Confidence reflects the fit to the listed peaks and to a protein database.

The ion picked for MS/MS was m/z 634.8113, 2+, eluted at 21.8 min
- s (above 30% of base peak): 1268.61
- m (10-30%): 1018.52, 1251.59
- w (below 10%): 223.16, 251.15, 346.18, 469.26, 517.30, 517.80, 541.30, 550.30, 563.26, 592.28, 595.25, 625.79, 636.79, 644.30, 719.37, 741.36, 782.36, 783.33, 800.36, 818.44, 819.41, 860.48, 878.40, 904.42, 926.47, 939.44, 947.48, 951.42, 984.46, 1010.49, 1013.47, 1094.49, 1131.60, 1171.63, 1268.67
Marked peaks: 469.26 -> y3; 782.36 -> b7-H2O; 783.33 -> b7-NH3; 800.36 -> b7; 984.46 -> y8; 1094.49 -> b9; 1268.61 -> prec
Leading candidate: RQNGQTDFFR 90%
Modified residues: none
Molecular formula: C54H81N19O17
Monoisotopic mass: 1267.6058 Da
Share of listed intensity explained: 54%
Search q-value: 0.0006
From protein: Tenascin-R (TNR, Q92752)
Residues: 1183-1192
Organism: Homo sapiens
Measured neutral mass: 1267.608 Da

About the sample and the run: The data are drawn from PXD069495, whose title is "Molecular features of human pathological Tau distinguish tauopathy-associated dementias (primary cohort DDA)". Source organism: Homo sapiens. The sample: material: cerebral cortex; clinical group: Alzheimer disease; extract: sarkosyl-insoluble fraction. Enzymatic digestion was performed using trypsin. The mass spectrometer used for acquisition was timsTOF Pro.